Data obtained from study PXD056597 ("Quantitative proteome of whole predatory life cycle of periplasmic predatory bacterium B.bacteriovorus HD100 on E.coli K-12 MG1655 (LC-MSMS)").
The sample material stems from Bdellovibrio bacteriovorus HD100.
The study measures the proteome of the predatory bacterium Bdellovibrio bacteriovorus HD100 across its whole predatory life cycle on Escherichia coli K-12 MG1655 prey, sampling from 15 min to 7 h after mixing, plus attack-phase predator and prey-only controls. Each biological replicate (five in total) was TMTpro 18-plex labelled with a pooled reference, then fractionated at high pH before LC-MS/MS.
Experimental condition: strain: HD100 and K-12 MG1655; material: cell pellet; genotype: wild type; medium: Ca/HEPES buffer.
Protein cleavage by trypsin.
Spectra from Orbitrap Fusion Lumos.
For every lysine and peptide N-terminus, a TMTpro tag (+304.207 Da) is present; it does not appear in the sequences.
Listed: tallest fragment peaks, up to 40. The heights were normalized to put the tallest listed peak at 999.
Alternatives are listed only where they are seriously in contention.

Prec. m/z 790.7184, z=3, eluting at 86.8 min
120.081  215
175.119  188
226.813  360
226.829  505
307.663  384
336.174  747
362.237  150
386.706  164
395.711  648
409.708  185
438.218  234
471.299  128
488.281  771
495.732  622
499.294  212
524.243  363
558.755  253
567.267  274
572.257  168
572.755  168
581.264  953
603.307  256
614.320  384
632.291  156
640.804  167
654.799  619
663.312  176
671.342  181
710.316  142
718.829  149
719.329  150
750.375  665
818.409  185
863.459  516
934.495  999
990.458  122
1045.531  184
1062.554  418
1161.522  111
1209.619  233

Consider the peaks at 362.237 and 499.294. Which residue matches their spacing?
Gap of 137.057 observed, consistent with residue mass 137.059 for histidine (H).

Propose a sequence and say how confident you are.
GHDGFGDGNFQALFDAIER (confidence 99%)

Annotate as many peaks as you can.
120.081 (imm(F)); 175.119 (y1); 307.663 (b3^2); 336.174 (b4^2); 362.237 (b1); 409.708 (b5^2); 438.218 (b6^2); 471.299 (a2); 488.281 (y4); 495.732 (b7^2); 499.294 (b2); 524.243 (b8^2); 572.257 (b9-H2O^2); 572.755 (b9-NH3^2); 581.264 (b9^2); 603.307 (y5); 614.320 (b3); 654.799 (b10^2); 671.342 (b4); 710.316 (b11-NH3^2); 718.829 (b11^2); 719.329 (b11^2 13C); 750.375 (y6); 818.409 (b5); 863.459 (y7); 934.495 (y8); 990.458 (b7); 1045.531 (y9-NH3); 1062.554 (y9); 1161.522 (b9); 1209.619 (y10)

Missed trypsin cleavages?
No, none.

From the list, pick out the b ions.
b1, b2, b3, b4, b5, b6, b7, b8, b9, b10 and b11.